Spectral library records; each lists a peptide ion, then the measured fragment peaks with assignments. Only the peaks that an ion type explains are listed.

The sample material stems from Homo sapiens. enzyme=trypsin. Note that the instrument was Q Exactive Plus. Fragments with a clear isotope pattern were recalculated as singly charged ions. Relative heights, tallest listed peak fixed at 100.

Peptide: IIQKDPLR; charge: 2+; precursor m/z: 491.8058
175.119 Th, 49 <y1+>
199.180 Th, 54 <a2+>
227.176 Th, 11 <b2+>
369.716 Th, 24 <y6-H2O++>
385.256 Th, 72 <y3+>
500.281 Th, 15 <y4+>
598.351 Th, 18 <b5+>
628.375 Th, 31 <y5+>
739.411 Th, 51 <y6-NH3+>
756.435 Th, 100 <y6+>
869.517 Th, 29 <y7+>
982.599 Th, 94 <parent+>
Certainty: 0.99

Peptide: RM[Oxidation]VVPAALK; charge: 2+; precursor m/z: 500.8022
129.102 Th, 11 <y1-H2O+>
130.086 Th, 6 <y1-NH3+>
147.113 Th, 13 <y1+>
260.197 Th, 6 <y2+>
300.171 Th, 2 <b5++>
331.235 Th, 1 <y3+>
371.208 Th, 1 <b7++>
670.371 Th, 6 <b6+>
677.409 Th, 6 <b7-CH4SO+>
713.417 Th, 3 <a7+>
741.408 Th, 16 <b7+>
790.495 Th, 7 <b8-CH4SO+>
826.497 Th, 2 <a8+>
854.491 Th, 8 <b8+>
1000.599 Th, 100 <parent+>
Certainty: 0.99